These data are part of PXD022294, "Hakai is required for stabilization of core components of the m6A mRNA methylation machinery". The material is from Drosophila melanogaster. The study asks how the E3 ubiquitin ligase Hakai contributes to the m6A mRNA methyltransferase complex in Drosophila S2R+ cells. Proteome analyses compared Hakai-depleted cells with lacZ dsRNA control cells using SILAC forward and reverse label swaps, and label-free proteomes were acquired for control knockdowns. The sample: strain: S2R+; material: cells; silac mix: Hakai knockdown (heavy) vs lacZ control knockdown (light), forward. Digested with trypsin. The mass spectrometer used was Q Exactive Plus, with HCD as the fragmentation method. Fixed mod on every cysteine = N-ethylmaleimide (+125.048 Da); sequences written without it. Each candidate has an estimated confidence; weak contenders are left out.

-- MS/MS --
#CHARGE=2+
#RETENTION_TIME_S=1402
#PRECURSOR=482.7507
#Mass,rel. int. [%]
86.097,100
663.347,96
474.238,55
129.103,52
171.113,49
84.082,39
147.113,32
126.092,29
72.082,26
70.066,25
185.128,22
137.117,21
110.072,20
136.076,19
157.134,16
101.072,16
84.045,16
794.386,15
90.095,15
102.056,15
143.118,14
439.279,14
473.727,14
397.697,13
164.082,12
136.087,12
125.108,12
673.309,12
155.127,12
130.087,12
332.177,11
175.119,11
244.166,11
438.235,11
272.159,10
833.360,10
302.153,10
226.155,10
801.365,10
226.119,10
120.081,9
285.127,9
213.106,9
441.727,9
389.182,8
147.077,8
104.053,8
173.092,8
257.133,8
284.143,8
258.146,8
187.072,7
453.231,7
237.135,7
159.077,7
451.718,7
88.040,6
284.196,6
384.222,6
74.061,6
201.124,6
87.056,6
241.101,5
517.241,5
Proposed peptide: [Acetyl]-KMPQYQK
Match confidence: 0.90
Also possible: none
Modified residues: acetylation on the N-terminus | Chemical formula: C43H69N11O12S | Calculated monoisotopic mass: 963.4848 Da | Precursor error: +2.1 ppm | Protein match: Protein ROP (Rop, Q07327) | Location: 342-348 | Taxon: Drosophila melanogaster | Measured neutral mass: 963.487 Da | Residues the ladder does not order: P3-Q4, Y5-Q6
What each peak is: [(147.113, "y1"), (438.235, "y3"), (663.347, "y5"), (332.177, "y5++"), (794.386, "y6"), (397.697, "y6++"), (171.113, "b1"), (302.153, "b2"), (129.103, "y1-H2O"), (130.087, "y1-NH3"), (258.146, "y2-NH3"), (389.182, "y6-NH3++"), (284.143, "b2-H2O"), (285.127, "b2-NH3"), (801.365, "b6-NH3"), (143.118, "a1"), (474.238, "prec-NH3++"), (517.241, "PQYQ internal"), (70.066, "P immonium"), (84.045, "Q-NH3 immonium"), (84.082, "K-NH3 immonium"), (101.072, "Q immonium"), (104.053, "M immonium"), (136.076, "Y immonium")]